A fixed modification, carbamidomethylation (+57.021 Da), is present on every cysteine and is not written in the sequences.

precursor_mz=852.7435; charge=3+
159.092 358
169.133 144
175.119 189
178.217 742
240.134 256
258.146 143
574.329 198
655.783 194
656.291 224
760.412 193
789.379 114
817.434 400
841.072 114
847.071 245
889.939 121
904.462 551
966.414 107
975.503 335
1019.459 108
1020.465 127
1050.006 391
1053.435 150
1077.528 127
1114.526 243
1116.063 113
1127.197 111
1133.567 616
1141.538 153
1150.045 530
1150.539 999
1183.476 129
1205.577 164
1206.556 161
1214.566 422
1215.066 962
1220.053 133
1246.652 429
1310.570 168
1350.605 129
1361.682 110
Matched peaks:
175.119	y(1)
574.329	y(5)
760.412	y(6)
817.434	y(7)
904.462	y(8)
975.503	y(9)
1133.567	y(11)
1246.652	y(12)
1361.682	y(13)
789.379	y(15)++
1050.006	y(19)++
1114.526	y(20)++
1150.045	y(21)++
1214.566	y(22)++
258.146	b(2)
1310.570	b(11)
655.783	b(11)++
1020.465	b(19)++
1141.538	y(21)-NH3++
240.134	b(2)-H2O
847.071	parent-NH3+++
159.092	immonium W
656.291	b(11)++ isotope
1150.539	y(21)++ isotope
1215.066	y(22)++ isotope
Peptide: KEAESFMRTDDIGTASGWGLTQR (99%)
Mods: none | Elemental formula: C108H170N32O38S | Bonds covered: 15 of 22 | Measured neutral mass: 2555.209 Da

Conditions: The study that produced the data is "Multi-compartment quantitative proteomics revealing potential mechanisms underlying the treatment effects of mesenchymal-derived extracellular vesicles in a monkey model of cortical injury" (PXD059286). Origin (species): Macaca mulatta. Experimental condition: material: depleted plasma; health: cortical injury of primary motor cortex; time: 14 days after injury (before second infusion). Digestion was done with trypsin. For these measurements the instrument was Orbitrap Fusion Lumos and fragmentation was done by HCD.